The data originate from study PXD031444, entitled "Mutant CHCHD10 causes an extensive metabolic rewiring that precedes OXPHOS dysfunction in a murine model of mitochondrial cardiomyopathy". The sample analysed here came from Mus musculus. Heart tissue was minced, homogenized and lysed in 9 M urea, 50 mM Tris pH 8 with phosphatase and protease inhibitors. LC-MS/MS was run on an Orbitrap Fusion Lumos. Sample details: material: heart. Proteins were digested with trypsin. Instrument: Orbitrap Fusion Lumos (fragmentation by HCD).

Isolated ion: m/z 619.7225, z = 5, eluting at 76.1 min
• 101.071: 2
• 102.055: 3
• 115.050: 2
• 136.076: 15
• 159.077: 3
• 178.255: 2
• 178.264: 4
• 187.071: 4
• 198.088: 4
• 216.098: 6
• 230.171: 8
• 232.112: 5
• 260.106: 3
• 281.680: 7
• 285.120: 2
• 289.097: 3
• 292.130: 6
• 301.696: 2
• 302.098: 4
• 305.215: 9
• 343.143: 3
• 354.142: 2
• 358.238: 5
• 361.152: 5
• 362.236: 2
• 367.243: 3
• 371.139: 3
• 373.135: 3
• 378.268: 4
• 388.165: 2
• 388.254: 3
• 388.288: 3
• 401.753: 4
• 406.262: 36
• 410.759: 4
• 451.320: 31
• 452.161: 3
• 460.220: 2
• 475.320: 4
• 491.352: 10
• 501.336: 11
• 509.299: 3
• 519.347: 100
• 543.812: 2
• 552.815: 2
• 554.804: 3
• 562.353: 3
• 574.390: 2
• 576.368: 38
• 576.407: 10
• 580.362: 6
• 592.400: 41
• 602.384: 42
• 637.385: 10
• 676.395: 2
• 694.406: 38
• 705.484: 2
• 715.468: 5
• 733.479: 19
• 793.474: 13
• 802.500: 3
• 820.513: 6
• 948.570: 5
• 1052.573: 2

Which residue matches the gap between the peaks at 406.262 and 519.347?
Delta = 113.085; match: leucine or isoleucine (L/I) (residue mass 113.084).

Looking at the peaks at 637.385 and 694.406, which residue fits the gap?
The gap amounts to 57.021; the matching residue is glycine (G) at residue mass 57.021.

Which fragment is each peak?
101.071 = Q immonium, 102.055 = E immonium, 115.050 = GG internal, 136.076 = Y immonium, 159.077 = AD-CO internal, 187.071 = AD internal, 198.088 = SQ-H2O internal, 216.098 = SQ internal, 232.112 = C[Carbamidomethyl]V-CO internal, 260.106 = C[Carbamidomethyl]V internal, 281.680 = y2-H2O++, 289.097 = QC[Carbamidomethyl] internal, 292.130 = YQ internal, 302.098 = ADD internal, 305.215 = intact tag, 343.143 = C[Carbamidomethyl]SL-H2O internal, 361.152 = C[Carbamidomethyl]SL internal, 373.135 = ADDA internal, 378.268 = a1+, 388.165 = QC[Carbamidomethyl]V internal, 406.262 = b1+, 451.320 = y1+, 452.161 = YQC[Carbamidomethyl] internal, 491.352 = a2+, 501.336 = b2-H2O+, 519.347 = b2+, 562.353 = y2-H2O+, 580.362 = y2+, 592.400 = a3+, 602.384 = b3-H2O+, 637.385 = y3+, 676.395 = y4-H2O+, 694.406 = y4+, 705.484 = a4+, 715.468 = b4-H2O+, 733.479 = b4+, 793.474 = y5+, 802.500 = b5-H2O+, 820.513 = b5+, 948.570 = b6+, 1052.573 = y7+

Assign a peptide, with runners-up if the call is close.
[TMTpro]-TLTISQC[Carbamidomethyl]SLADDAAYQC[Carbamidomethyl]VVGGEK[TMTpro] (0.99)

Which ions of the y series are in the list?
y1, y2, y3, y4, y5 and y7.

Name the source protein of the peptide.
Myosin-binding protein C, cardiac-type (Mybpc3, O70468), residues 416 to 438.

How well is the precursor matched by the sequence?
Since the calculated m/z is 619.7194, the error works out to +4.9 ppm.